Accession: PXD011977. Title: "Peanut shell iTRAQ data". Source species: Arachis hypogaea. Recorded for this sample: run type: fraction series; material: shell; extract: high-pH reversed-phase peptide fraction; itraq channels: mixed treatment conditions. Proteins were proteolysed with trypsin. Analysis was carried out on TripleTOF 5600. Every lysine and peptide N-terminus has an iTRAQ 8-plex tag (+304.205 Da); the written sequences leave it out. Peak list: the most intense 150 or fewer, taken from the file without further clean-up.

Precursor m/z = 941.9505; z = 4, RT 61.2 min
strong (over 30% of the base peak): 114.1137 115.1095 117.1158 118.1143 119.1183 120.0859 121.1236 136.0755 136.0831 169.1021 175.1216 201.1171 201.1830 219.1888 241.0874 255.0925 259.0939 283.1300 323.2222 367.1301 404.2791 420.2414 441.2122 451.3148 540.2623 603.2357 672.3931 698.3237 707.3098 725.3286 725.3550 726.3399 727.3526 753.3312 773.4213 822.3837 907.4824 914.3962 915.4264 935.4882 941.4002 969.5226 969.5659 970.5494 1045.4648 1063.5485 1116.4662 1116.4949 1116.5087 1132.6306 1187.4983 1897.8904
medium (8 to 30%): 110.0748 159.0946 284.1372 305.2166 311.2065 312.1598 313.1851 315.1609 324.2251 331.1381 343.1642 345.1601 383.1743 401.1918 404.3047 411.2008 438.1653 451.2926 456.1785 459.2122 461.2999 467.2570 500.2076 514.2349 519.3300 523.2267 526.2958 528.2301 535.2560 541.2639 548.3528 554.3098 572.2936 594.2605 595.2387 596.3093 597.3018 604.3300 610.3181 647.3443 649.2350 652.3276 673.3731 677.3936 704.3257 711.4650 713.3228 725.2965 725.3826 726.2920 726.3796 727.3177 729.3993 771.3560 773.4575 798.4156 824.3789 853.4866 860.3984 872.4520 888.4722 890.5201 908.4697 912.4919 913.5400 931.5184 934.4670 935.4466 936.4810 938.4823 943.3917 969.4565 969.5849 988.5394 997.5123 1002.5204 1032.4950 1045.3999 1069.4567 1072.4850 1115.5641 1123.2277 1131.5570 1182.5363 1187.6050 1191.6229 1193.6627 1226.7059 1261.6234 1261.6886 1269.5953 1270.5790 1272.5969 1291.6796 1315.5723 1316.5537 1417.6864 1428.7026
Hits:
  DYDTDMAAQLIFGPALFSNEEYPVTPWTLR (fairly high, 90%)
PTMs: only the fixed ones
Chemical formula: C166[13C]7H254N39[15N]O52S
Theoretical neutral mass: 3763.8387 Da
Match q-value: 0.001
Precursor neutral mass: 3763.773 Da
Residues whose order the peaks leave open: Y2-D3, T4-D5, L10-E20, P23-V24, P26-L29
Fragment matches: reporter ion at 114.1137; reporter ion at 115.1095; reporter ion at 117.1158; reporter ion at 118.1143; reporter ion at 119.1183; imm(Y) at 136.0755; imm(W) at 159.0946; y1 at 175.1216; intact tag at 305.2166; b1 at 420.2414; y5 at 672.3931; b3 at 698.3237; y6 at 773.4213; b5 at 914.3962; y8 at 969.5659; b6 at 1045.4648; b7 at 1116.4949; y9 at 1132.6306; b8 at 1187.4983; y10 at 1261.6886; b9 at 1315.5723